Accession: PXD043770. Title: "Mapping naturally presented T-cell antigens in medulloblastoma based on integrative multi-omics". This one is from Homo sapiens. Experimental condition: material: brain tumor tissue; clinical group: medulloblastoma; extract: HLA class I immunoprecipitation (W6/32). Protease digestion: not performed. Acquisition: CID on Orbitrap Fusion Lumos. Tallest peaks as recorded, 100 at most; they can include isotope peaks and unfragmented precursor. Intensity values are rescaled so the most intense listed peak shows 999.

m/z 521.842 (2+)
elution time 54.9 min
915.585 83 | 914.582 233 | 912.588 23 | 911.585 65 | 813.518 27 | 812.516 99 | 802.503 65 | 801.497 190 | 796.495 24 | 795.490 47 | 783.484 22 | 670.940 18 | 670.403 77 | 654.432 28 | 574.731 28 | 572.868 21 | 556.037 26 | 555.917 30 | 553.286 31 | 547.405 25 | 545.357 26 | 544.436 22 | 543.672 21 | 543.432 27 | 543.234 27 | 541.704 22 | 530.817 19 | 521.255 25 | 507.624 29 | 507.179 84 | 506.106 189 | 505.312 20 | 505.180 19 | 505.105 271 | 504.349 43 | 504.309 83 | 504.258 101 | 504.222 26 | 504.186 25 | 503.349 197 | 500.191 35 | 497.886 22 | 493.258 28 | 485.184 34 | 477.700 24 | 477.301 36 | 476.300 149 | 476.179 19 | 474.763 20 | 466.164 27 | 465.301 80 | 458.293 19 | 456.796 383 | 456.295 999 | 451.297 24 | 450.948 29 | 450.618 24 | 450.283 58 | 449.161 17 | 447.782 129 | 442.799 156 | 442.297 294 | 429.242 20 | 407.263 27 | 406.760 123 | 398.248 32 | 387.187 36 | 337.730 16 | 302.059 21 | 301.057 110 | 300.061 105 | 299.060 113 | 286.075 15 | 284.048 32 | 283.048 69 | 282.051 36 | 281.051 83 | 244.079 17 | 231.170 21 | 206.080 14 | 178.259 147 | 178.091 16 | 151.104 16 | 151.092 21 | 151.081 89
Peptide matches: {"KLFRGPLVI": "99%"}
Chemical formula: C51H87N13O10 | Calculated mass: 1041.6699 Da | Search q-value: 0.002 | Taxon: Homo sapiens | Measured neutral mass: 1041.669 Da
Labelled peaks:
231.17,y2
398.25,b7-NH3++
406.76,b7++
407.26,b7++ 13C
447.78,b8-NH3++
456.30,b8++
456.80,b8++ 13C
545.36,b4
654.43,y6
795.49,b7-NH3
796.50,b7-NH3 13C
801.50,y7
802.50,y7 13C
812.52,b7
813.52,b7 13C
911.59,b8
912.59,b8 13C
914.58,y8
915.59,y8 13C